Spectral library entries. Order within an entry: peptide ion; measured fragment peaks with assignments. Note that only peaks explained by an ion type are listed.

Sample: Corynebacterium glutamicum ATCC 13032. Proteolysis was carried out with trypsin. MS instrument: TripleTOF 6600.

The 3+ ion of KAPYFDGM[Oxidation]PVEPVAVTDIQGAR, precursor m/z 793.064
* [136.0739,30.8] = imm Y
* [175.1212,37.1] = y1
* [303.1764,40.2] = y3
* [414.1988,34.4] = int(DIQG)
* [431.2345,16.1] = y4
* [479.2250,12.6] = int(APYF)
* [544.3239,65.6] = y5
* [642.3308,21.9] = y6-NH3
* [659.3398,28.2] = y6
* [760.3880,61.9] = y7
* [859.4654,13.4] = y8
* [862.4062,27.7] = b8-CH4SO
* [926.4152,68.8] = b8
* [930.4997,100.0] = y9
* [1029.5679,34.4] = y10
* [1126.6191,67.8] = y11
Assignment confidence: 0.99

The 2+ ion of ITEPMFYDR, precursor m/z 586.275
* [104.0547,10.3] = imm M
* [120.0824,25.0] = imm F
* [158.0948,12.4] = y1-NH3
* [175.1196,44.3] = y1
* [197.1311,23.2] = b2-H2O
* [290.1402,12.4] = y2
* [436.1837,18.5] = y3-NH3
* [453.2053,32.8] = y3
* [600.2778,61.7] = y4
* [731.3193,48.7] = y5
* [811.3467,10.8] = y6-NH3
* [828.3708,100.0] = y6
* [940.3937,8.2] = y7-NH3
* [957.4179,18.5] = y7
* [1058.4607,12.3] = y8
Assignment confidence: 0.99

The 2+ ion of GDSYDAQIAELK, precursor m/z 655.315
* [129.1025,35.5] = y1-H2O
* [136.0771,100.0] = imm Y
* [145.0636,41.5] = a2
* [147.1136,40.7] = y1
* [260.0925,29.6] = b3
* [260.1992,35.5] = y2
* [460.2796,23.7] = y4
* [573.3644,17.8] = y5
* [887.4921,18.6] = y8
Assignment confidence: 0.99